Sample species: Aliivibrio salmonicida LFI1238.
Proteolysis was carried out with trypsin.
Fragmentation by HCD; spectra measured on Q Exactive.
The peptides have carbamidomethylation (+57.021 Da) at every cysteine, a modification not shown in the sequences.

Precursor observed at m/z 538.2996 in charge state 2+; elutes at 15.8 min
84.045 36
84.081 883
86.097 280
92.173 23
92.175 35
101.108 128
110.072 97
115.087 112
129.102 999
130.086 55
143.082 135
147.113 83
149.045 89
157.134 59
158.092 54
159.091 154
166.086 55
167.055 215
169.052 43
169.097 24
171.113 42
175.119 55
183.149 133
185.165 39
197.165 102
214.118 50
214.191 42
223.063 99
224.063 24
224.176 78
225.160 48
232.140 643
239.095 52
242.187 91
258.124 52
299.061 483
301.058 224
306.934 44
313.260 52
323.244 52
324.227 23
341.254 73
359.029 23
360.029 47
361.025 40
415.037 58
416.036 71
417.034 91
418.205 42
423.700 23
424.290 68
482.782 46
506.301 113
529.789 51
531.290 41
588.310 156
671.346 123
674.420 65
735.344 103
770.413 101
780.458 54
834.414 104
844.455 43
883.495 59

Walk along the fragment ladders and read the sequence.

With m/z 538.2996 and charge 2+, the precursor has a neutral mass of 1074.585 Da.

Beginning at water plus a proton (19.018), read the y ions from the C-terminus:
y1 175.119: +156.101 = R
y2 232.140: +57.021 = G
y 418.205: +186.065 = maybe W, or A + D, or E + G; order not shown
y 531.290: +113.085 = L/I
y 588.310: +57.020 = G
y 735.344: +147.034 = M(+15.99)
y 834.414: +99.070 = V
From the end of the y ladder to the whole peptide (MH+): 241.18 = maybe K + L/I; order not shown

b series, reading in from the N-terminus, initial value a proton (1.007):
b2 242.187: +241.180 = maybe K + L/I; order not shown
b3 341.254: +99.067 = V
b 844.455: +503.201 = an unread stretch
From: last b ion; to: whole peptide (MH+ - H2O); difference: 213.13 = maybe G + R, or N + V; order not shown

These singly charged ions give only part of the sequence: [241.180]VM[+15.9949]GL[186.065]GR. Each L may be isoleucine.

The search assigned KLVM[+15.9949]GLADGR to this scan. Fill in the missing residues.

241.180 = KL (calculated 241.179)
186.065 = AD (calculated 186.064)
Total: 1074.586 Da calculated, 1074.585 Da from the precursor.

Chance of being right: 0.99
Fragment ions:
ion	m/z
imm K-NH3	84.081
imm L/I	86.097
a1	101.108
y1-NH3	158.092
y1	175.119
a2	214.191
b2-H2O	224.176
b2-NH3	225.160
y2	232.140
b2	242.187
a3	313.260
b3-H2O	323.244
b3-NH3	324.227
b3	341.254
y4	418.205
b4-CH4SO	424.290
precursor-CH4SO++	506.301
precursor-NH3++	529.789
y5	531.290
y6	588.310
y7-CH4SO	671.346
y7	735.344
y8-CH4SO	770.413
b8-CH4SO	780.458
y8	834.414
b8	844.455
y9-CH4SO	883.495